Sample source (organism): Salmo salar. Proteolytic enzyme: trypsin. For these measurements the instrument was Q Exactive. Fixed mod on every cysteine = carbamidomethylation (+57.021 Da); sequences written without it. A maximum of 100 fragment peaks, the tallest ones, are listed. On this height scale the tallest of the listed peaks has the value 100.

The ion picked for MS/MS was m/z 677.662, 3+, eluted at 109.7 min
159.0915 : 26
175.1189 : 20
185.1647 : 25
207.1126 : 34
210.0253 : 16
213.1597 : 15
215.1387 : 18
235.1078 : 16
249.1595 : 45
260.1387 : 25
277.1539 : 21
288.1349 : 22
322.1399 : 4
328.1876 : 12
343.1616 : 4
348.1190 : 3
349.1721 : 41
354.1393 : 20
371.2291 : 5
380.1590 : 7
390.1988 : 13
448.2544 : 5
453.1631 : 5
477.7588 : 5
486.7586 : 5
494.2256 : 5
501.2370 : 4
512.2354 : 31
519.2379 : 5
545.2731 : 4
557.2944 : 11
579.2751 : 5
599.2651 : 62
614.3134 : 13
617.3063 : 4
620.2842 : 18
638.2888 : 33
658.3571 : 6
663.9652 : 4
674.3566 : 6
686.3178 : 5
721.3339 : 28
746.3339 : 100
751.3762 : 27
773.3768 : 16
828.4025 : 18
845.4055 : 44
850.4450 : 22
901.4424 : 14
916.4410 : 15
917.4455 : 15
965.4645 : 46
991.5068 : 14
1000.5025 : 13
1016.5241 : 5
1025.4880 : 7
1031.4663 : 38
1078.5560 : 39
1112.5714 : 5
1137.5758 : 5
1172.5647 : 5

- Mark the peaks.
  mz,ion
159.09,Imm-W
207.11,FS-CO internal
235.11,FS internal
260.14,a2
288.13,b2
343.16,AN[Deamidated]GV internal
349.17,y3
371.23,KEL internal
453.16,SYSD internal
494.23,y4-H2O
512.24,y4
545.27,b4
599.27,y5
658.36,b5
746.33,y6
751.38,b14-H2O++
845.41,y7
901.44,b8
916.44,y8
917.45,y8 M+1
965.46,y17++
1000.50,b9
1031.47,y9

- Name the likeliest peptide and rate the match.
  TWKELAN[Deamidated]GVDAVFSYSDK
How sure: 95%